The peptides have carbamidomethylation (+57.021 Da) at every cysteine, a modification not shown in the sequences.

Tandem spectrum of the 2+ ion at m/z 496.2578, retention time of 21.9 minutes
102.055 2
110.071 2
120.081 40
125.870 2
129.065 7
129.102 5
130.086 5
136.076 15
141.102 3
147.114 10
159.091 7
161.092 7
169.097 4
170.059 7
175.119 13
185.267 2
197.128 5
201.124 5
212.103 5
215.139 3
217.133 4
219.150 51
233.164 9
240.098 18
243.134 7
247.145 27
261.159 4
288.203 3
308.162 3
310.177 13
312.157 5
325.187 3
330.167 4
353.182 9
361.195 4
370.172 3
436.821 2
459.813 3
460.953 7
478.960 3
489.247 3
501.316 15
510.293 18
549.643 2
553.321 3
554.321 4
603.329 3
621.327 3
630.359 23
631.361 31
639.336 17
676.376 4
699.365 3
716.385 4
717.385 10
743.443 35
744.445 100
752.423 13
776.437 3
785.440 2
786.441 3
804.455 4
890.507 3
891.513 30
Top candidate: (pyro)-QQLESLYK [very high]
Share of listed intensity explained: 20%; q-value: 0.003; Precursor neutral mass: 990.501 Da; Order taken from the database: Q1-Q2, S5-L6
Assignments: imm(E) at 102.055 | y1-18 at 129.102 | y1-17 at 130.086 | imm(Y) at 136.076 | y1 at 147.114 | a2 at 212.103 | b2 at 240.098 | y2 at 310.177 | a3 at 325.187 | b3 at 353.182 | y4 at 510.293 | y5-18 at 621.327 | y5 at 639.336 | y6 at 752.423
Apparently also in the isolation window: VFLENVIR, 2+, precursor 495.29. Ions: y1 at 175.119 | b2 at 247.145 | y2 at 288.203 | y4 at 501.316 | y5 at 630.359 | y6 at 743.443 | y7 at 890.507

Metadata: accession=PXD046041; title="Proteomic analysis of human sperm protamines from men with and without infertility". The sample originates from Homo sapiens. Hypotonic sperm lysis, reduction/alkylation, HCl acid extraction and TCA precipitation of protamines; SDS-PAGE protamine 1/2 bands digested with trypsin, chymotrypsin or elastase; nanoLC C18 30 min gradient, Orbitrap Fusion Lumos data-dependent MS/MS. Experimental condition: material: sperm; extract: acid-extracted protamines, gel bands of protamine 1 and 2. Protein cleavage by trypsin. Measurements were performed with Orbitrap Fusion Lumos as the instrument.